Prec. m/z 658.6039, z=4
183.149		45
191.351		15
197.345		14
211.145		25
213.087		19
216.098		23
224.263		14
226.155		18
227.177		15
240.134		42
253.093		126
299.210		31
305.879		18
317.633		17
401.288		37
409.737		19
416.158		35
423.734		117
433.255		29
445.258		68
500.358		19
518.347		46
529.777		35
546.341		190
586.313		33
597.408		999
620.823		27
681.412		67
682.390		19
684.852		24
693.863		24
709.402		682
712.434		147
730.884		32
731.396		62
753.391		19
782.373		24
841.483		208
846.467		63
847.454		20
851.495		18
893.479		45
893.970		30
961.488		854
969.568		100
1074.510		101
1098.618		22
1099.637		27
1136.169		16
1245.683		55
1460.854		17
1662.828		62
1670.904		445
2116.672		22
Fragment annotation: 401.288: y3, 500.358: y4, 597.408: y5, 299.210: y5²⁺, 712.434: y6, 841.483: y7, 969.568: y8, 1098.618: y9, 1245.683: y10, 730.884: y12²⁺, 1670.904: y14, 893.479: y15²⁺, 433.255: b3, 546.341: b4, 709.402: b5, 846.467: b6, 423.734: b6²⁺, 961.488: b7, 529.777: b8²⁺, 586.313: b9²⁺, 693.863: b11²⁺, 1662.828: b13, 620.823: b10-H2O²⁺, 684.852: b11-H2O²⁺, 518.347: a4, 681.412: a5, 183.149: int PL-CO, 211.145: int PL, 213.087: int DP, 216.098: int SQ, 227.177: int LL, 253.093: int HD, 416.158: int YHD
ID: RIYIYHDPLSQFEKEDPVLLR, 99%
PTMs: none
Formula: C122H187N31O34
Bond coverage: 15 of 20

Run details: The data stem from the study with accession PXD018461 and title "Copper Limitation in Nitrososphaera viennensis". Derived from Nitrososphaera viennensis EN76. Experimental condition: strain: EN76; material: cells; treatment: copper limitation (TETA chelator); time: 13 days; extract: TRIzol protein extract. Proteins were cut into peptides with trypsin. Note that the instrument was Q Exactive Plus. These are deconvoluted peaks, so an ion of higher charge, the precursor included, can appear at its 1+ m/z.